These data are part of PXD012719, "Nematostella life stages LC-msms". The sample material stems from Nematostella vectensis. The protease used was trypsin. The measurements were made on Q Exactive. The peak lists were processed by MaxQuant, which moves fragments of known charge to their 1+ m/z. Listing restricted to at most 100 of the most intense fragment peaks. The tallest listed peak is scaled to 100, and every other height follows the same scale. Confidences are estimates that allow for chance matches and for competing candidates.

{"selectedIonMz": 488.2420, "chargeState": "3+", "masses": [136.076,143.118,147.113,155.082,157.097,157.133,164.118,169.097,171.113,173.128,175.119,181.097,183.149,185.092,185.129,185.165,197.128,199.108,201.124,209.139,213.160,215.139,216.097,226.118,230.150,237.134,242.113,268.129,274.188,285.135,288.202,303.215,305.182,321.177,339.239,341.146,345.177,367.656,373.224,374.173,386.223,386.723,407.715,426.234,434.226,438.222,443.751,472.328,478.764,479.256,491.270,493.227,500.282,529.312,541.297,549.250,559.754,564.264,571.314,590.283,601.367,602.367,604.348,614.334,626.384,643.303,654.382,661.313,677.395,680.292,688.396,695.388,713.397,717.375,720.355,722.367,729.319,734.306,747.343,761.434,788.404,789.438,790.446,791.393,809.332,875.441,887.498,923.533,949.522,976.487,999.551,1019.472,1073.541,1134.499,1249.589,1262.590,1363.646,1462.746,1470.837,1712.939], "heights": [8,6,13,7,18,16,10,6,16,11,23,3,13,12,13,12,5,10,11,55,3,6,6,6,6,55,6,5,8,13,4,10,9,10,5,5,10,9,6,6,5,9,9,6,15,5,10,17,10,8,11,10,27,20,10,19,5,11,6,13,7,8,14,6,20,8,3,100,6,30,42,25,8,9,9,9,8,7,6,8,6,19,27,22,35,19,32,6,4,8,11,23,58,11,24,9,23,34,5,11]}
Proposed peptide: VTKDPLEMDEGTK
Assignment confidence: 99%
Modified residues: none
Chemical formula: C61H103N15O24S
Theoretical neutral mass: 1461.7021 Da
Precursor mass error: +1.4 ppm
Matched intensity: 18%
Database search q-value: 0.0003
Source protein: Caffeoyl-CoA O-methyltransferase (NEMVEDRAFT_v1g25565, A7RZ56)
Residues: 113-125
Organism: Nematostella vectensis
Stretches of unproven order: G11-T12
Assignments: 809.332 = y7 | 680.292 = y6 | 1019.472 = y9 | 1363.646 = y12 | 626.384 = a6 | 549.250 = y5 | 434.226 = y4 | 147.113 = y1 | 1134.499 = y10 | 173.128 = a2 | 201.124 = b2 | 541.297 = b5 | 305.182 = y3 | 1262.590 = y11 | 230.150 = y2-H2O | 426.234 = b4-H2O | 654.382 = b6